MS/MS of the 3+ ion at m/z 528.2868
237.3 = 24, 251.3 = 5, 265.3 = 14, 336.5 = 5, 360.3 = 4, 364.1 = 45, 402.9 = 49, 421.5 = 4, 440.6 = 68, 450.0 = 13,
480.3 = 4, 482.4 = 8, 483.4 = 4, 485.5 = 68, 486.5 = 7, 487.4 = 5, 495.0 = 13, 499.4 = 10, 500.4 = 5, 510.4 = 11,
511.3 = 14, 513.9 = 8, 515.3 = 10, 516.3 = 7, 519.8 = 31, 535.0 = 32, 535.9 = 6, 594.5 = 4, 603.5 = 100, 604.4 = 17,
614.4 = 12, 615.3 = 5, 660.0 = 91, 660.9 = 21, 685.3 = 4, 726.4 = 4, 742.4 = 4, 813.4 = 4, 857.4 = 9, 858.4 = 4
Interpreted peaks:
499.4  y4
726.4  y6 +NL
364.1  y6 2+
421.5  y7 2+ +D
450.0  y8 2+ +G
485.5  y9 2+ +A
535.0  y10 2+ +V
603.5  y11 2+ +H
402.9  y11 3+
660.0  y12 2+ +L
440.6  y12 3+
495.0  y13 3+ +Y
265.3  b2 +TY
515.3  b4 +LH
614.4  b5 +V
685.3  b6 +A
742.4  b7 +G
857.4  b8 +D
482.4  y4-NH3
360.3  b3-H2O
237.3  a2
615.3  b5 13C
858.4  b8 13C
Top candidate: TYLHVAGDNLPARR 99%
Chemical formula: C69H111N23O20
Matched intensity: 79%
Bonds covered: 9 of 13
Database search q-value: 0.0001
Protein match: HNH nuclease domain-containing protein (CHLRE_09g403900v5, A8J1M7)
Protein's organism: Chlamydomonas reinhardtii
Precursor neutral mass: 1581.839 Da
Stretches of unproven order: N9-L10, P11-R14

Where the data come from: The sample was prepared from Chlamydomonas reinhardtii. Recorded for this sample: run type: fraction series; material: whole cells; fraction: 50. Protease: trypsin. The experiment used CID for fragmentation. Fragment tolerance: 0.5 m/z.